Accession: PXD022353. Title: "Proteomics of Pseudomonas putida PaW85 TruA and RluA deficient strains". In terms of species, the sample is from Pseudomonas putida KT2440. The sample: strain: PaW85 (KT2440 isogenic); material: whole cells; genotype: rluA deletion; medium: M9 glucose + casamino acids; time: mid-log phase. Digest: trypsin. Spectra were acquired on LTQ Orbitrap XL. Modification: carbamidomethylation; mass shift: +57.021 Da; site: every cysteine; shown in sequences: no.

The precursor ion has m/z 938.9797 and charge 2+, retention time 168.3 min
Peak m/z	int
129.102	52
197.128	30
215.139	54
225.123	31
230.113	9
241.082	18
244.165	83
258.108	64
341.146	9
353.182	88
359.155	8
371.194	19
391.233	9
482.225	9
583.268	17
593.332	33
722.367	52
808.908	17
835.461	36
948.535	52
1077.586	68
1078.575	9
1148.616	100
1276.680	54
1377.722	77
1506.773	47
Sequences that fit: {"EIQETQAELIETTFPK": "very strong, 99%"}
PTMs: none
Error: -0.9 ppm
Cleavages seen: 11 of 15
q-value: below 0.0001
Species: Pseudomonas putida
Explained peaks:
129.102: y1-H2O
215.139: a2
225.123: b2-H2O
230.113: internal-TQ
244.165: y2
258.108: internal-QE
341.146: internal-QET-H2O
353.182: b3-H2O
359.155: internal-QET
371.194: b3
391.233: y3
482.225: b4-H2O
583.268: b5-H2O
593.332: y5
722.367: y6
808.908: y14-H2O^2+
835.461: y7
948.535: y8
1077.586: y9
1148.616: y10
1276.680: y11
1377.722: y12
1506.773: y13